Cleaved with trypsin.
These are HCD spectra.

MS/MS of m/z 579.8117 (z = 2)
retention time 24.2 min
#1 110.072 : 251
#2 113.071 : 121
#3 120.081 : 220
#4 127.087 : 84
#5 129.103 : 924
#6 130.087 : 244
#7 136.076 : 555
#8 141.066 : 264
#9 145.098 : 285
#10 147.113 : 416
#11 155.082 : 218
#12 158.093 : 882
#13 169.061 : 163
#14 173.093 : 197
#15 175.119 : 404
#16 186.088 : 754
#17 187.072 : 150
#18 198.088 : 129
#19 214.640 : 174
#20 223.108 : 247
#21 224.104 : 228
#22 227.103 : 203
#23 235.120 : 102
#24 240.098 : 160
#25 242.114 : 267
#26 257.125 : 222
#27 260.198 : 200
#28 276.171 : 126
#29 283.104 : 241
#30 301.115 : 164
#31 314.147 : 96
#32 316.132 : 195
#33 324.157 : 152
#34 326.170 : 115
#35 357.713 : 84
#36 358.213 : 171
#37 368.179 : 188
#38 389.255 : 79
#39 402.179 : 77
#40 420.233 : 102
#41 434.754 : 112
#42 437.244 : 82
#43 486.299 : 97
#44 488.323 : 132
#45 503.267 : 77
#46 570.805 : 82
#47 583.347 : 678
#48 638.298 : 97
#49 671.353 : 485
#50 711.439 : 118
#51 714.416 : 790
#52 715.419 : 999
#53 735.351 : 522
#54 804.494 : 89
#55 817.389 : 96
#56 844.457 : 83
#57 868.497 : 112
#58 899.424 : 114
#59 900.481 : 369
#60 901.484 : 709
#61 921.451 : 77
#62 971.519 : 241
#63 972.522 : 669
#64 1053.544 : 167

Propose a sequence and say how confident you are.
1. EGNFKPPEIK: 0.99

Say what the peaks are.
y1: 147.11
y2: 260.20
y4: 486.30
y5: 583.35
y6: 711.44
b2: 187.07
b3: 301.12
b8: 899.42
y1-H2O: 129.10
y1-NH3: 130.09
b2-H2O: 169.06
b3-H2O: 283.10
precursor-H2O^2: 570.81
immonium F: 120.08
Probably mixed in: NAAGEPEVLTR, charge 2, m/z 578.80; its peaks: y1 175.12, b2 186.09, b3 257.13, b4 314.15, y4 488.32, y6 714.42, y8 900.48, y9 971.52